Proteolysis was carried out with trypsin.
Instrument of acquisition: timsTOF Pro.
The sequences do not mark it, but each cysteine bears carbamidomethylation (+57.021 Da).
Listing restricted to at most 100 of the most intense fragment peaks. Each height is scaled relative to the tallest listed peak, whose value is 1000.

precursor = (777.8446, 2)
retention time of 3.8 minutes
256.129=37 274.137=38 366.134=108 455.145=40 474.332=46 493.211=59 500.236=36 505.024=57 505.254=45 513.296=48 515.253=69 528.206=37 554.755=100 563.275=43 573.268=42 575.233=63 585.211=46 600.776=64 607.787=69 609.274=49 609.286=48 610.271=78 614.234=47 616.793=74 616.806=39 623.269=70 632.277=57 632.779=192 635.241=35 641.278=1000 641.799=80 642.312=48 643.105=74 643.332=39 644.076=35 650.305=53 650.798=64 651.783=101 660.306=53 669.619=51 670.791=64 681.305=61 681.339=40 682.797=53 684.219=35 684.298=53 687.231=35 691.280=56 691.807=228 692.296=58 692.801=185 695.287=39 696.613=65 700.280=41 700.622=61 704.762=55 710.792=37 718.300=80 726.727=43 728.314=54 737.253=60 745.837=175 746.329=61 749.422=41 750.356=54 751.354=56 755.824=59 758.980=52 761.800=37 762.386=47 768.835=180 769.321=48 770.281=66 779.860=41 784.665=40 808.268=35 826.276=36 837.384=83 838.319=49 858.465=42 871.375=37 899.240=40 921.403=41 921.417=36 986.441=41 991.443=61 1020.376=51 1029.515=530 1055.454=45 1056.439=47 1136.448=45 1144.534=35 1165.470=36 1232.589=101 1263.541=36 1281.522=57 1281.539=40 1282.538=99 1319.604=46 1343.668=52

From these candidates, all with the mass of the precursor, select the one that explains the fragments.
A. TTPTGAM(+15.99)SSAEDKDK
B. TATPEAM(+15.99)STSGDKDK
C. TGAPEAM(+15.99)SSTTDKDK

Best fit: B
Matched b and y ion counts: 3 for A, 11 for B and 2 for C.

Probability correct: 0.99
Peak identities: y4 (505.254), y7 (750.356), y8 (837.384), y10 (1055.454), y12 (1281.539), y12^2+ (641.278), y13^2+ (691.807), b3 (274.137), b5 (500.236), b7 (718.300), b12 (1165.470), y6-17 (632.277), y12-18 (1263.541), y13-18^2+ (682.797), b3-18 (256.129), b7-18 (700.280), precursor-18^2+ (768.835), precursor-17^2+ (769.321)